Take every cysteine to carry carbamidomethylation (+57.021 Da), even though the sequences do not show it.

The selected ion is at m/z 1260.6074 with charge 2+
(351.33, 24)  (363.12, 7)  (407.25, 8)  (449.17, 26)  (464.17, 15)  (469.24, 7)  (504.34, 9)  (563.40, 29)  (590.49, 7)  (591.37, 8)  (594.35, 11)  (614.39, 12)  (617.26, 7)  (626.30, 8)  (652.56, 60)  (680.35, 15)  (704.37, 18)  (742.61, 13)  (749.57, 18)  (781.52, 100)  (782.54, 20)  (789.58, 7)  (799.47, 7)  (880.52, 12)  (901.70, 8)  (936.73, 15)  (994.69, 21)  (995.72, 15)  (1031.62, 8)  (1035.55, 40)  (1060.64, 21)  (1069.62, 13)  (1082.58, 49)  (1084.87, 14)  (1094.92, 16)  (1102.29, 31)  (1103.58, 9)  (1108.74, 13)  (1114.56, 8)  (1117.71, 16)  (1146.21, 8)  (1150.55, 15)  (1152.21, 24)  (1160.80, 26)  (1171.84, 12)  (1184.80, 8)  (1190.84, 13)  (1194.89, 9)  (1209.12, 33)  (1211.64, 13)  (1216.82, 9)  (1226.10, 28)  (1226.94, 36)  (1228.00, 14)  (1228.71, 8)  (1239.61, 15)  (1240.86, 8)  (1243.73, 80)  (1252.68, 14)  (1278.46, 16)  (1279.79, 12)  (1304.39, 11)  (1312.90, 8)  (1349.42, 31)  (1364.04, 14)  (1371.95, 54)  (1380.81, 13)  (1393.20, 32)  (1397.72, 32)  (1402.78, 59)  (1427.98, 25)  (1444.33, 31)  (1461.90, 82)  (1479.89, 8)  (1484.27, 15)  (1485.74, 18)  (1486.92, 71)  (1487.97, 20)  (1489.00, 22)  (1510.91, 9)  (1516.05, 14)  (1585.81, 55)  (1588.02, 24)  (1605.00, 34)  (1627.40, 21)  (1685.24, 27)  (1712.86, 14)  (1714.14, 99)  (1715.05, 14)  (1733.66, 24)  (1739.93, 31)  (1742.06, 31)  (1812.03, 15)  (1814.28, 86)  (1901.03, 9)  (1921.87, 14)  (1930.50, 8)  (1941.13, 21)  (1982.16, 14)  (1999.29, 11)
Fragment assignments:
781.52: y7
1714.14: y15
1486.92: y13
652.56: y6
1585.81: y14
1371.95: y12
1209.12: y11
1739.93: b15
563.40: y5-H2O
782.54: y7 iso1
1487.97: y13 iso1
1094.92: y10
680.35: a6
1715.05: y15 iso1
1982.16: y18-NH3
1190.84: y11-H2O
880.52: y8
1999.29: y18
504.34: b4-H2O
1510.91: b13-NH3
407.25: b3
591.37: b5-H2O
1312.90: b11
789.58: b7-H2O
Peptide: WGYDSVVQVDYNTLVEAGYVSR, near certain, 99%
Modifications: none; Chemical formula: C114H166N28O37; Calculated mass: 2519.1969 Da; Backbone bonds with an ion: 11 of 21; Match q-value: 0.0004; Taxon: Trypanosoma brucei; Measured neutral mass: 2519.200 Da

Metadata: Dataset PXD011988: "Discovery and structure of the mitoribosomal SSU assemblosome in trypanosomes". The sample comes from Trypanosoma brucei brucei TREU927. Proteins were subjected to digestion with trypsin. The data come from LTQ Orbitrap Elite. Fragment masses are of low resolution, good to about 0.5 m/z.